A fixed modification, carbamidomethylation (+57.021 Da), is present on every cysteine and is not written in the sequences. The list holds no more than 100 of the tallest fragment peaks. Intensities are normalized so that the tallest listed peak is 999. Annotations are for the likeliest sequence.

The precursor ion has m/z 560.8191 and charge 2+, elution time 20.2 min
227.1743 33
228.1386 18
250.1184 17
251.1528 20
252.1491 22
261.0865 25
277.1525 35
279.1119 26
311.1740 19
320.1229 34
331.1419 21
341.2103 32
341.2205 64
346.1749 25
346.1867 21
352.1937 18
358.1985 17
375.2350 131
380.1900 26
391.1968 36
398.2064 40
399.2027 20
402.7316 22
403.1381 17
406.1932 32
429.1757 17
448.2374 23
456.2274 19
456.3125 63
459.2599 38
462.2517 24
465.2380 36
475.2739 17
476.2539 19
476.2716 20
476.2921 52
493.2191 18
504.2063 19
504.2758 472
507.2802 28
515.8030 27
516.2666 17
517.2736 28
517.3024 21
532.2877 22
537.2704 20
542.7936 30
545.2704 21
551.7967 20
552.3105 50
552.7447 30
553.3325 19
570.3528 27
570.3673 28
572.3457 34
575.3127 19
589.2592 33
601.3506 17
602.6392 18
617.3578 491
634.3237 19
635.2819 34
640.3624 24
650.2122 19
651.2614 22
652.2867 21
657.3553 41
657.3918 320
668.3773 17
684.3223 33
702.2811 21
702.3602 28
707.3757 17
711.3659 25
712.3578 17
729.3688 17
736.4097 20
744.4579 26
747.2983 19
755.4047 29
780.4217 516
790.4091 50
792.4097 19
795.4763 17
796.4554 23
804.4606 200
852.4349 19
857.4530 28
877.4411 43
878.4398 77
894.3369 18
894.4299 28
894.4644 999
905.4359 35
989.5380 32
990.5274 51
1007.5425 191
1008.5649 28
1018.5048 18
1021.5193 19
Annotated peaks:
- 375.2350: y3
- 780.4217: y6
- 894.4644: y7
- 1007.5425: y8
- 227.1743: b2
- 341.2205: b3
- 504.2758: b4
- 617.3578: b5
- 877.4411: y7-NH3
- 989.5380: y8-H2O
- 990.5274: y8-NH3
- 729.3688: b6-NH3
- 552.3105: p-NH3++
- 277.1525: int(YL)
- 391.1968: int(LNY)
- 406.1932: int(YLE)
Call: LLNYLESLR (near certain)
Theoretical neutral mass: 1119.6288 Da
Precursor mass error: -4.6 ppm
Backbone bonds with an ion: 6 of 8
Source protein: Cytochrome c domain-containing protein (Amuc_1876, B2UN79)
Precursor neutral mass: 1119.624 Da

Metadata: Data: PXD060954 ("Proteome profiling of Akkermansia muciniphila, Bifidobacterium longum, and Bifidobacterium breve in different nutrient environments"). Species: Akkermansia muciniphila ATCC BAA-835. For digestion, trypsin was used. Recorded on timsTOF Pro.